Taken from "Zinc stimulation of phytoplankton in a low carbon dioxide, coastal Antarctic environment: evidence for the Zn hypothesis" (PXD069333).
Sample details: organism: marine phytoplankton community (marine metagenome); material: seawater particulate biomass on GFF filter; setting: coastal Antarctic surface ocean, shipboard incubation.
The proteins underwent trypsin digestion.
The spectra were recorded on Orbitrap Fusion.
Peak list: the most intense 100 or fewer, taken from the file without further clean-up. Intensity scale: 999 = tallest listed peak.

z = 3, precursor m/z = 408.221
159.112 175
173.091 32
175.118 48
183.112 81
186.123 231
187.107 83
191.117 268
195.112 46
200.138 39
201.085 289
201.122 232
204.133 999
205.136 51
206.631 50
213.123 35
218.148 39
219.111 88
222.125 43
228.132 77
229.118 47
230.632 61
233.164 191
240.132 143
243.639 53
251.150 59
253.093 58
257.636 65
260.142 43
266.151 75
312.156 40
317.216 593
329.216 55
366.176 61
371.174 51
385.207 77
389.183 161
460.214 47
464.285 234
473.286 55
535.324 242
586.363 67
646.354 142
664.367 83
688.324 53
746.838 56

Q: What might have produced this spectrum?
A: MKEVAEAFLGK
Conf.: very strong, 99%
Other candidates: n/a

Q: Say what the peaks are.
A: 159.112: y3^2, 173.091: int(AE-CO), 186.123: y2-H2O, 187.107: y2-NH3, 191.117: int(AF-CO), 201.085: int(AE), 201.122: int(EV-CO), 204.133: y2, 205.136: y2 13C, 219.111: int(AF), 229.118: int(EV), 260.142: b2, 317.216: y3, 371.174: b3-H2O, 389.183: b3, 464.285: y4, 535.324: y5, 646.354: y6-H2O, 664.367: y6, 688.324: b6

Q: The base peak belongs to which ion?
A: The peak at m/z 204.133 is assigned to y2, which represents the last 2 residues (GK), charge 1+.